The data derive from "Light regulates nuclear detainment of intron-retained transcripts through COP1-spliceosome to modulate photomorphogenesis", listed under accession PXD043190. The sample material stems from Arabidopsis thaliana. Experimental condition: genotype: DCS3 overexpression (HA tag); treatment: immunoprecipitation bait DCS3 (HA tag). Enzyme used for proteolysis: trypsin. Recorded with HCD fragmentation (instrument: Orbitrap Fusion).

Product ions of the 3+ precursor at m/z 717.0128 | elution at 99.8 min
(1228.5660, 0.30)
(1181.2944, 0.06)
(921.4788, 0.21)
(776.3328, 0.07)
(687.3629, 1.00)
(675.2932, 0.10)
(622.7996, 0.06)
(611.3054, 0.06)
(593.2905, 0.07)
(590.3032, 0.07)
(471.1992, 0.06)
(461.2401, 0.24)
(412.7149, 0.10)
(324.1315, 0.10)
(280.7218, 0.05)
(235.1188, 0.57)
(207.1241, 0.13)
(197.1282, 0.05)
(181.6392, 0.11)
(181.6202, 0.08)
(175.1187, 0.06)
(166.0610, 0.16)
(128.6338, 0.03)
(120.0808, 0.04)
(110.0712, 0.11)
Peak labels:
ion	m/z
y1	175.1187
y5	590.3032
y6	687.3629
y7++	412.7149
y8	921.4788
y8++	461.2401
y11++	622.7996
b6	611.3054
b11	1228.5660
b6-H2O	593.2905
a2	197.1282
internal PH-CO	207.1241
internal PH	235.1188
internal HAD	324.1315
internal FHAD	471.1992
imm. H	110.0712
imm. F	120.0808
Putative peptide: (-17.03)-QLLDTGFFHADPHPGNMIR, probability 0.90
Bonds covered: 7 of 18; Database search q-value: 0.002; Observed mass: 2148.017 Da; Order taken from the database: Q1-G6, H9-D11, G15-I18